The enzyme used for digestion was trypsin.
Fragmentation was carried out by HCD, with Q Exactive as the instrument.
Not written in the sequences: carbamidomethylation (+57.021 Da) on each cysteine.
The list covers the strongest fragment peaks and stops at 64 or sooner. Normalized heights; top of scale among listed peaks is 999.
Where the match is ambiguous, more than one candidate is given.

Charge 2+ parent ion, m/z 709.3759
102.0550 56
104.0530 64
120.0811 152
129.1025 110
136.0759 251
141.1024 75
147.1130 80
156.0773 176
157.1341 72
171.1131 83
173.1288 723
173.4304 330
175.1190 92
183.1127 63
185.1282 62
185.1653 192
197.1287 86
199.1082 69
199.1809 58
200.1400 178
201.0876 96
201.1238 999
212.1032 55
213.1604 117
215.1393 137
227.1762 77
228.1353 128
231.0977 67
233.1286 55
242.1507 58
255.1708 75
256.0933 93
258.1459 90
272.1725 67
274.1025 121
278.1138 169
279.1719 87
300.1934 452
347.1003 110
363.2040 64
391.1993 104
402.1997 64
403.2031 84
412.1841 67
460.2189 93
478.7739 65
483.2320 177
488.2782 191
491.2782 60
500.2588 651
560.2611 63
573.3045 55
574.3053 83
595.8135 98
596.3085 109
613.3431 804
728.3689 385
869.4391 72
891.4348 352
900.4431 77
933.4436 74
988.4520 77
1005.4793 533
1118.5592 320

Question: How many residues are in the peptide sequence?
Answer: 12 residues in total.

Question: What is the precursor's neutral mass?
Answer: Taking the proton mass 1.00728 off the m/z and then multiplying by 2 gives 1416.737 Da.

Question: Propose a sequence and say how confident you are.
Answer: {"SLVINYDLPNNR": "99%"}

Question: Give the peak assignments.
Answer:
ion	m/z
Imm-Y	136.0759
a2	173.1288
y1	175.1190
b2-H2O	183.1127
int. LV-CO	185.1653
int. IN-CO	200.1400
b2	201.1238
int. PN	212.1032
int. LV	213.1604
int. IN	228.1353
int. NY	278.1138
b3	300.1934
int. INY	391.1993
y3	403.2031
y4-NH3	483.2320
y4	500.2588
y5-NH3	596.3085
y5	613.3431
y6	728.3689
y7	891.4348
y8-NH3	988.4520
y8	1005.4793
y9	1118.5592

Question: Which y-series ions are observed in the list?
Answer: y1, y3, y4, y5, y6, y7, y8 and y9.

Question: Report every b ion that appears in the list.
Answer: b2 and b3.

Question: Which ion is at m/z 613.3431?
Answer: m/z 613.3431 is identified as y5, representing the last 5 residues (LPNNR), charge 1+.

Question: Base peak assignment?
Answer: The ion b2 accounts for m/z 201.1238: the first 2 residues (SL), charge 1+.